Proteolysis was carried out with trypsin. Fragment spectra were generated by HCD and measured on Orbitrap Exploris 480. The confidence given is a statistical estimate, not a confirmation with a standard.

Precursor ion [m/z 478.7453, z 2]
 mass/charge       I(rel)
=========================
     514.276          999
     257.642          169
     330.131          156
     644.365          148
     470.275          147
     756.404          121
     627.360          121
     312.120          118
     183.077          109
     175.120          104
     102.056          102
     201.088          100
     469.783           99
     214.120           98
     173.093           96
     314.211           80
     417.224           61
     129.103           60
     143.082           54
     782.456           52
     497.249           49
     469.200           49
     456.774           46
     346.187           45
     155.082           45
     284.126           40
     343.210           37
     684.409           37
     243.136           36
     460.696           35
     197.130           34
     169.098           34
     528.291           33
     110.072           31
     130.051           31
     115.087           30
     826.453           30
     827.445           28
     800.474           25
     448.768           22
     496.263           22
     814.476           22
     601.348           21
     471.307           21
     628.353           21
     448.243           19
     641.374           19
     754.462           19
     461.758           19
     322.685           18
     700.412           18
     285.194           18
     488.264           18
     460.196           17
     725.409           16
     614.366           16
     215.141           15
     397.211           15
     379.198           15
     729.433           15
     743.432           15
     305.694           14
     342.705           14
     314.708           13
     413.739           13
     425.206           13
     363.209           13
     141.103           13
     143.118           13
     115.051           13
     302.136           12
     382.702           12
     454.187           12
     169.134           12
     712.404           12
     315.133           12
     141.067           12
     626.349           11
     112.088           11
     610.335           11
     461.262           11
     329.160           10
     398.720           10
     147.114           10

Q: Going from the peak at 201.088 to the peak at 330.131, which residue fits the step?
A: The separation is 129.043, consistent with glutamate (E) at residue mass 129.043.

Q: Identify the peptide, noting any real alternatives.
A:
1. EAELPAGNR - high

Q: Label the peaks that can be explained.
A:
a1: 102.056
imm. R-NH3: 112.088
internal-PA-CO: 141.103
internal-PA: 169.098
a2: 173.093
y1: 175.120
b2-H2O: 183.077
b2: 201.088
internal-EL-CO: 215.141
internal-EL: 243.136
y5(2+): 257.642
a3: 302.136
b3-H2O: 312.120
y3-NH3: 329.160
b3: 330.131
y3: 346.187
y4: 417.224
b4-H2O: 425.206
y5-NH3: 497.249
y5: 514.276
y6-NH3: 610.335
y6: 627.360
y7: 756.404
y8: 827.445
Probable second peptide in the scan: AAAVPVATEK, 2+, precursor 478.78. Ions: b2 143.082, y1 147.114, b3 214.120, y4 448.243, y6 644.365, y7 743.432, y8 814.476